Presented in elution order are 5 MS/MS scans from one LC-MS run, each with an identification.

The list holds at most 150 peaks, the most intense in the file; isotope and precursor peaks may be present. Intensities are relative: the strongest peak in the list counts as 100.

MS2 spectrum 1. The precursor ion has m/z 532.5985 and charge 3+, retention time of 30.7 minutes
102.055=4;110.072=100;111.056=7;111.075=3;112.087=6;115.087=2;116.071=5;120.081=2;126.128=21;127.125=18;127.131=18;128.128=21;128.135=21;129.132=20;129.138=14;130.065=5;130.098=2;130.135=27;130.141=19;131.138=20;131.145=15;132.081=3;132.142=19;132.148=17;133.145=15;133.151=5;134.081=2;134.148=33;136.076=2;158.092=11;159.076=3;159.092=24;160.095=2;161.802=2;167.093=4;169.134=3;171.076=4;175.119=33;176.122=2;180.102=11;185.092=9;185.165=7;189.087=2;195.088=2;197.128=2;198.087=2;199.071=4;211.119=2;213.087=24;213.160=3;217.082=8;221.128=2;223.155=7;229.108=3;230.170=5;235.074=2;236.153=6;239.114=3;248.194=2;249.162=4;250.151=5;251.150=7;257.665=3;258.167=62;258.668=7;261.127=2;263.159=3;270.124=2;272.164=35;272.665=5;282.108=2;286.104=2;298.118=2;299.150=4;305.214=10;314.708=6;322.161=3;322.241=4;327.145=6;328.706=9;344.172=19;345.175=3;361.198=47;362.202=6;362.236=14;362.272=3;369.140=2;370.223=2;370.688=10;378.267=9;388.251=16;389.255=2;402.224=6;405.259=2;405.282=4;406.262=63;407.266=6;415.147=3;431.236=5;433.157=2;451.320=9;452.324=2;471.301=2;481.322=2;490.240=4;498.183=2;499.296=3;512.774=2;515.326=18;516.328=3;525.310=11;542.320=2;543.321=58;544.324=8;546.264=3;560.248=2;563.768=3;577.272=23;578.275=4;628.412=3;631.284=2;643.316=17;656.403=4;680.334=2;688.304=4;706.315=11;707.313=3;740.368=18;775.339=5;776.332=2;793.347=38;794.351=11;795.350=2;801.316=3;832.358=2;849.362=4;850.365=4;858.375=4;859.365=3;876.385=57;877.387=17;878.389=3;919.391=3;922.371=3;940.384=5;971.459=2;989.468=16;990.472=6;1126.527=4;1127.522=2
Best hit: [+304.2071]-THLM[+15.9949]SESEWR (0.99)
Share of listed intensity explained: 73%
Fragment assignments: immonium E (102.055) | immonium H (110.072) | immonium H M+1 (111.075) | immonium R-NH3 (112.087) | reporter ion (126.128) | reporter ion (127.125) | reporter ion (127.131) | reporter ion (128.128) | reporter ion (128.135) | reporter ion (129.132) | reporter ion (129.138) | reporter ion (130.135) | reporter ion (130.141) | reporter ion (131.138) | reporter ion (131.145) | reporter ion (132.142) | reporter ion (132.148) | reporter ion (133.145) | reporter ion (133.151) | reporter ion (134.148) | y1-NH3 (158.092) | immonium W (159.092) | immonium W M+1 (160.095) | y1 (175.119) | y1 M+1 (176.122) | int SE-CO (189.087) | int SE-H2O (199.071) | int SE (217.082) | int HL-CO (223.155) | int M[+15.9949]S (235.074) | int HL (251.150) | int LM[+15.9949] (261.127) | b2-H2O++ (263.159) | b2++ (272.164) | b2++ M+1 (272.665) | tag ion (305.214) | b3++ (328.706) | y2-NH3 (344.172) | y2-NH3 M+1 (345.175) | y2 (361.198) | y2 M+1 (362.202) | a1 (378.267) | b4++ (402.224) | b1 (406.262) | b1 M+1 (407.266) | int SESE (433.157) | y3 (490.240) | a2 (515.326) | a2 M+1 (516.328) | b2-H2O (525.310) | b2 (543.321) | b2 M+1 (544.324) | y4-NH3 (560.248) | y4 (577.272) | y4 M+1 (578.275) | a3 (628.412) | b3 (656.403) | y5-H2O (688.304) | y5 (706.315) | y5 M+1 (707.313) | y6-H2O (775.339) | y6 (793.347) | y6 M+1 (794.351) | y6 M+2 (795.350) | y7-CH4SO (876.385) | y7-CH4SO M+1 (877.387) | y7-CH4SO M+2 (878.389) | y7-H2O (922.371) | y7 (940.384) | y8-CH4SO (989.468) | y8-CH4SO M+1 (990.472) | y9-CH4SO (1126.527) | y9-CH4SO M+1 (1127.522)

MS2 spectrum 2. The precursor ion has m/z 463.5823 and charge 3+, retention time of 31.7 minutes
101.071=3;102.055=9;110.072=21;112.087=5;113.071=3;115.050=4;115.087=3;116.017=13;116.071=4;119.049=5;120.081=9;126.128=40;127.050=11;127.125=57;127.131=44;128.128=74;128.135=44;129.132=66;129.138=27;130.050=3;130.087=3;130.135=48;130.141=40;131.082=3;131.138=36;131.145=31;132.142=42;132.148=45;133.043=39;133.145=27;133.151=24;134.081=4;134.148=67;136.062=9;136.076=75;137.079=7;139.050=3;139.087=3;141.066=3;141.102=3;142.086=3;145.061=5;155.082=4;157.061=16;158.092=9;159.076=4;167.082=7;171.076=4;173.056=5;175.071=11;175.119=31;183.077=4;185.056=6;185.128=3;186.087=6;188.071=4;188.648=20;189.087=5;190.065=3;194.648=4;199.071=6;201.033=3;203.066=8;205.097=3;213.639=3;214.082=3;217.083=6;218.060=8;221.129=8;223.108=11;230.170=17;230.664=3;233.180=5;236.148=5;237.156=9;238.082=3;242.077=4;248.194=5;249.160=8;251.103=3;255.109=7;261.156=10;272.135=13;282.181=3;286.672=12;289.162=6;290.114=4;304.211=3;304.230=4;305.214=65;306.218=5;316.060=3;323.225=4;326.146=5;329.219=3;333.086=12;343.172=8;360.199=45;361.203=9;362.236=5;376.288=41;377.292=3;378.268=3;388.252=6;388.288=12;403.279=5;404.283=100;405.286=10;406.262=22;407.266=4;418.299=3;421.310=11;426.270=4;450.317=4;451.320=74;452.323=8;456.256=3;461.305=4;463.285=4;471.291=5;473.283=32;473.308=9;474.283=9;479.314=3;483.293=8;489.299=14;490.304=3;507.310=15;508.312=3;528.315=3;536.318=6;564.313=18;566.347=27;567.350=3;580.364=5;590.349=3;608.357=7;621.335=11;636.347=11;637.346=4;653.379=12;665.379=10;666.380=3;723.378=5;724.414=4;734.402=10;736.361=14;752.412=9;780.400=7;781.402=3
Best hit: [+304.2071]-VC[+57.0215]GDSDK[+304.2071] (0.95)
Share of listed intensity explained: 57%
Fragment assignments: reporter ion (126.128) | reporter ion (127.125) | reporter ion (127.131) | reporter ion (128.128) | reporter ion (128.135) | reporter ion (129.132) | reporter ion (129.138) | reporter ion (130.135) | reporter ion (130.141) | reporter ion (131.138) | reporter ion (131.145) | reporter ion (132.142) | reporter ion (132.148) | immonium C(cam) (133.043) | reporter ion (133.145) | reporter ion (133.151) | reporter ion (134.148) | tag ion (305.214) | tag ion M+1 (306.218) | int C[+57.0215]GD (333.086) | a1 (376.288) | a1 M+1 (377.292) | b1 (404.283) | b1 M+1 (405.286) | y1 (451.320) | y1 M+1 (452.323) | a2 (536.318) | b2 (564.313) | y2 (566.347) | y2 M+1 (567.350) | b3 (621.335) | y3-NH3 (636.347) | y3-NH3 M+1 (637.346) | y3 (653.379) | b4 (736.361)
Looks chimeric with: [+304.2071]-TTTGSYIANR, 3+, precursor 463.25. Ions: y1 (175.119) | y2 (289.162) | y3 (360.199) | y4 (473.283) | b2 (507.310) | b3 (608.357) | b4 (665.379) | y6 (723.378) | b5 (752.412) | y7 (780.400)

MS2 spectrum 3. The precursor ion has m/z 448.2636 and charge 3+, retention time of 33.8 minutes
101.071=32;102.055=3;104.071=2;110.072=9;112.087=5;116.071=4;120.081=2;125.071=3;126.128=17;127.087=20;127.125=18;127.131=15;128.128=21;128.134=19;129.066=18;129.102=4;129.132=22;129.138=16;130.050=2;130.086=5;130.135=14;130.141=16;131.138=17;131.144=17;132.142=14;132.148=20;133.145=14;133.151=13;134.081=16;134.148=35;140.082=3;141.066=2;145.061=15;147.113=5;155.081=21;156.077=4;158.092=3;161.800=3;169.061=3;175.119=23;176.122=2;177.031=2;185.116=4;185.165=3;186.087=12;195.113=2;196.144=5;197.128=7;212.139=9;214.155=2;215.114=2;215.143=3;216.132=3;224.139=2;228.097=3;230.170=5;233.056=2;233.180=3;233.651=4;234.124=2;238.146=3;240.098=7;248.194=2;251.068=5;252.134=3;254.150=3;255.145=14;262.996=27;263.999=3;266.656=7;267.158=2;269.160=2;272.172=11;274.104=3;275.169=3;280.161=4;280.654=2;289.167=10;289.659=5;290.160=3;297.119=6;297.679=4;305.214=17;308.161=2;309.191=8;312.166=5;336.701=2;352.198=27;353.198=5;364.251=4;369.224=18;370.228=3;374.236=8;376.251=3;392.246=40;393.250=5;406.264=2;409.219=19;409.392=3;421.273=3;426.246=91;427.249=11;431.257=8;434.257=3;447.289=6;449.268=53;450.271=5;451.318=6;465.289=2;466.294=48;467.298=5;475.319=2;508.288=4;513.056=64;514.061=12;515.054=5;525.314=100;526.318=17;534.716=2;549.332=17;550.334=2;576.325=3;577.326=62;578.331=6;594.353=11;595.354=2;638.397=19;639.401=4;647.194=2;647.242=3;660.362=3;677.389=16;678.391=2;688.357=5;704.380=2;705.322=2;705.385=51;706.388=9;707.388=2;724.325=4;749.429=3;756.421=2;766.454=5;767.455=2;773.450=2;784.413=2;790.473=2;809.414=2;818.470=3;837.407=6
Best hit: [+304.2071]-SGQQIVGPPR (0.99)
Share of listed intensity explained: 65%
Fragment assignments: immonium Q (101.071) | immonium R-NH3 (112.087) | reporter ion (126.128) | int GP-CO (127.087) | reporter ion (127.125) | reporter ion (127.131) | reporter ion (128.128) | reporter ion (128.134) | reporter ion (129.132) | reporter ion (129.138) | reporter ion (130.135) | reporter ion (130.141) | reporter ion (131.138) | reporter ion (131.144) | reporter ion (132.142) | reporter ion (132.148) | reporter ion (133.145) | reporter ion (133.151) | reporter ion (134.148) | int GP (155.081) | y1-NH3 (158.092) | y1 (175.119) | y1 M+1 (176.122) | y3++ (185.116) | int GQ (186.087) | int PP (195.113) | int GPP (252.134) | int VGP (254.150) | y2-NH3 (255.145) | y2 (272.172) | tag ion (305.214) | y3-NH3 (352.198) | y3-NH3 M+1 (353.198) | a1 (364.251) | y3 (369.224) | y3 M+1 (370.228) | b1 (392.246) | b1 M+1 (393.250) | y4-NH3 (409.219) | a2 (421.273) | y4 (426.246) | y4 M+1 (427.249) | b2-H2O (431.257) | y5-NH3 (508.288) | y5 (525.314) | y5 M+1 (526.318) | a3 (549.332) | a3 M+1 (550.334) | b3 (577.326) | b3 M+1 (578.331) | y6 (638.397) | y6 M+1 (639.401) | a4 (677.389) | a4 M+1 (678.391) | b4-NH3 (688.357) | b4 (705.385) | b4 M+1 (706.388) | b4 M+2 (707.388) | y7-NH3 (749.429) | y7 (766.454) | y7 M+1 (767.455) | a5 (790.473) | b5 (818.470)

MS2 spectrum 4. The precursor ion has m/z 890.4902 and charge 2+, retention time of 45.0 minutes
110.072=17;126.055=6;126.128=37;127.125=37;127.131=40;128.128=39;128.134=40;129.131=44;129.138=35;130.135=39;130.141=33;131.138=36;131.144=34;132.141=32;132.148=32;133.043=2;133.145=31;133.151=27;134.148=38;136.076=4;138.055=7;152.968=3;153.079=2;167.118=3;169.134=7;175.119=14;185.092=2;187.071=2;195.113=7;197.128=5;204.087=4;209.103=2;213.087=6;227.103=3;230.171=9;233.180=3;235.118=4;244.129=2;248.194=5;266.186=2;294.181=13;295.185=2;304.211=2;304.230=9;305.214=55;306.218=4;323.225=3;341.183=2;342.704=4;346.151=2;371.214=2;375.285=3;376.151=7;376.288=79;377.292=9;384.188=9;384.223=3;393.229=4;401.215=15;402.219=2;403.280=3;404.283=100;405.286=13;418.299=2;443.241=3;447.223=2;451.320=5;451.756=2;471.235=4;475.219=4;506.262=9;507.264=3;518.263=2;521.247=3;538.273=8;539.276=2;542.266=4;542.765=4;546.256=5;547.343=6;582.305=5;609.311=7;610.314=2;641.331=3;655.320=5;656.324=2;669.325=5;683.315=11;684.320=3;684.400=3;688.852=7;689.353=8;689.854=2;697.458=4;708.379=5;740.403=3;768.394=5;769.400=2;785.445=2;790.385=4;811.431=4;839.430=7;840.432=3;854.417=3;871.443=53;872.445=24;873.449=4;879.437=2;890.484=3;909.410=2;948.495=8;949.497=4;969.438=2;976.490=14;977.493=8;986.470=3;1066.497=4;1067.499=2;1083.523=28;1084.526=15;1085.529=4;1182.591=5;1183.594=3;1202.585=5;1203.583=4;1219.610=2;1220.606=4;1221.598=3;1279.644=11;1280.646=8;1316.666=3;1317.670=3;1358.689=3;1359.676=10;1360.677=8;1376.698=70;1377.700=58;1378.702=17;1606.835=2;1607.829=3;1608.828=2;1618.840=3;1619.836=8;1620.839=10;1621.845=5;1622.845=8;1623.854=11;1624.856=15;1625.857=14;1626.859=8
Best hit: [+304.2071]-VPPVPDYVAHPER (0.99)
Share of listed intensity explained: 82%
Fragment assignments: immonium H (110.072) | reporter ion (126.128) | reporter ion (127.125) | reporter ion (127.131) | reporter ion (128.128) | reporter ion (128.134) | reporter ion (129.131) | reporter ion (129.138) | reporter ion (130.135) | reporter ion (130.141) | reporter ion (131.138) | reporter ion (131.144) | reporter ion (132.141) | reporter ion (132.148) | reporter ion (133.145) | reporter ion (133.151) | reporter ion (134.148) | immonium Y (136.076) | int PP-CO (167.118) | int PV-CO (169.134) | y1 (175.119) | int PD-CO (185.092) | int PP (195.113) | int PV (197.128) | int AH (209.103) | int PD (213.087) | int PE (227.103) | int HP (235.118) | int PPV (294.181) | int PPV M+1 (295.185) | tag ion (305.214) | tag ion M+1 (306.218) | int PDY (376.151) | a1 (376.288) | a1 M+1 (377.292) | y3-NH3 (384.188) | y3 (401.215) | y3 M+1 (402.219) | b1 (404.283) | b1 M+1 (405.286) | int YVAH (471.235) | int VPDY (475.219) | int PPVPD (506.262) | int PPVPD M+1 (507.264) | y4-NH3 (521.247) | y4 (538.273) | y4 M+1 (539.276) | y9++ (542.266) | y9++ M+1 (542.765) | int PDYVA (546.256) | y5 (609.311) | y5 M+1 (610.314) | int PPVPDY (669.325) | int PDYVAH (683.315) | int PDYVAH M+1 (684.320) | y12++ (688.852) | y12++ M+1 (689.353) | y12++ M+2 (689.854) | b4 (697.458) | y6 (708.379) | y7-NH3 (854.417) | y7 (871.443) | y7 M+1 (872.445) | y7 M+2 (873.449) | prec++ (890.484) | y8-NH3 (969.438) | y8 (986.470) | y9-NH3 (1066.497) | y9-NH3 M+1 (1067.499) | y9 (1083.523) | y9 M+1 (1084.526) | y9 M+2 (1085.529) | y10 (1182.591) | y10 M+1 (1183.594) | y11 (1279.644) | y11 M+1 (1280.646) | y12-H2O (1358.689) | y12-NH3 (1359.676) | y12-NH3 M+1 (1360.677) | y12 (1376.698) | y12 M+1 (1377.700) | y12 M+2 (1378.702)

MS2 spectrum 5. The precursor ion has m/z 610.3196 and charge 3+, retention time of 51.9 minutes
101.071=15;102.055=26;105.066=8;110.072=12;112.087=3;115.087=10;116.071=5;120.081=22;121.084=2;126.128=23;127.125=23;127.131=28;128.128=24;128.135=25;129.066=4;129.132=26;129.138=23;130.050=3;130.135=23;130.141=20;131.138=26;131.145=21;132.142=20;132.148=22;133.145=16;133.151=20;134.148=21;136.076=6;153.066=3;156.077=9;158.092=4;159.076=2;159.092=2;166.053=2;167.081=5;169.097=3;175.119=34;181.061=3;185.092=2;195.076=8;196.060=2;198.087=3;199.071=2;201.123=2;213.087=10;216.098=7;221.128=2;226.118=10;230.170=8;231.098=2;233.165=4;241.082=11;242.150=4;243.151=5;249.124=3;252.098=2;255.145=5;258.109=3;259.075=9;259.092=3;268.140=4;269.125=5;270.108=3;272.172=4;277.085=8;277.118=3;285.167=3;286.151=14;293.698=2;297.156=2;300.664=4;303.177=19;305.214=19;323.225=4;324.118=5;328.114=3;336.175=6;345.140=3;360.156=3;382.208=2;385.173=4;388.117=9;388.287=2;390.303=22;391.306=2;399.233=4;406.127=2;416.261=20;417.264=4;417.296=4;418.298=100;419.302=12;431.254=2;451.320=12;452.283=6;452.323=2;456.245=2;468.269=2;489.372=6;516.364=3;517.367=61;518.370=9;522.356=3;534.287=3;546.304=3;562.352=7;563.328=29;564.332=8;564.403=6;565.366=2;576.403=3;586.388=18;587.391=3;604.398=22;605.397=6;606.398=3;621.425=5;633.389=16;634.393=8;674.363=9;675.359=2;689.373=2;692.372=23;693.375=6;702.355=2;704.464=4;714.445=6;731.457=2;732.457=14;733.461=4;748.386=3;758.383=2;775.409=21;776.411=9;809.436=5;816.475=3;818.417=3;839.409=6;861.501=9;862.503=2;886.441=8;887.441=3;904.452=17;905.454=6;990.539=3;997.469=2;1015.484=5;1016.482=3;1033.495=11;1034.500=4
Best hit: [+304.2071]-LVSQEEM[+15.9949]EFIQR (0.99)
Share of listed intensity explained: 77%
Fragment assignments: immonium Q (101.071) | immonium E (102.055) | immonium R-NH3 (112.087) | immonium F (120.081) | immonium F M+1 (121.084) | reporter ion (126.128) | reporter ion (127.125) | reporter ion (127.131) | reporter ion (128.128) | reporter ion (128.135) | reporter ion (129.132) | reporter ion (129.138) | reporter ion (130.135) | reporter ion (130.141) | reporter ion (131.138) | reporter ion (131.145) | reporter ion (132.142) | reporter ion (132.148) | reporter ion (133.145) | reporter ion (133.151) | reporter ion (134.148) | y1-NH3 (158.092) | y1 (175.119) | int SQ-H2O (198.087) | int SQ (216.098) | int EE-CO (231.098) | int EE-H2O (241.082) | int IQ (242.150) | int EF-CO (249.124) | int QE (258.109) | int EM[+15.9949]-H2O (259.075) | int EE (259.092) | int EM[+15.9949] (277.085) | int EF (277.118) | y2-H2O (285.167) | y2-NH3 (286.151) | y2 (303.177) | tag ion (305.214) | int SQE (345.140) | int EEM[+15.9949]-H2O (388.117) | a1 (390.303) | a1 M+1 (391.306) | y3-NH3 (399.233) | int EEM[+15.9949] (406.127) | y3 (416.261) | y3 M+1 (417.264) | b1 (418.298) | b1 M+1 (419.302) | a2 (489.372) | b2 (517.367) | b2 M+1 (518.370) | y4-NH3 (546.304) | y4 (563.328) | y4 M+1 (564.332) | a3 (576.403) | b3-H2O (586.388) | b3-H2O M+1 (587.391) | b3 (604.398) | b3 M+1 (605.397) | b3 M+2 (606.398) | y5-H2O (674.363) | y5 (692.372) | y5 M+1 (693.375) | a4 (704.464) | b4-H2O (714.445) | b4 (732.457) | b4 M+1 (733.461) | y6-CH4SO (775.409) | y6-CH4SO M+1 (776.411) | y6 (839.409) | b5 (861.501) | b5 M+1 (862.503) | y7-CH4SO (904.452) | y7-CH4SO M+1 (905.454) | b6 (990.539) | y8-CH4SO (1033.495) | y8-CH4SO M+1 (1034.500)

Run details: Species: Homo sapiens. Time-resolved IMPRINTS-CETSA (thermal shift proteomics) study of PC3 prostate cancer cells treated with 1 mM gemfibrozil, to find proteins whose thermal stability changes over time after treatment. DMSO control and four treatment times (30 min, 2 h, 6 h, 12 h) in three biological replicates were TMT16-multiplexed per heating temperature and fractionated before LC-MS. Experimental condition: strain: PC3; fraction: 7. The sample was digested using trypsin. These are HCD spectra acquired on Q Exactive.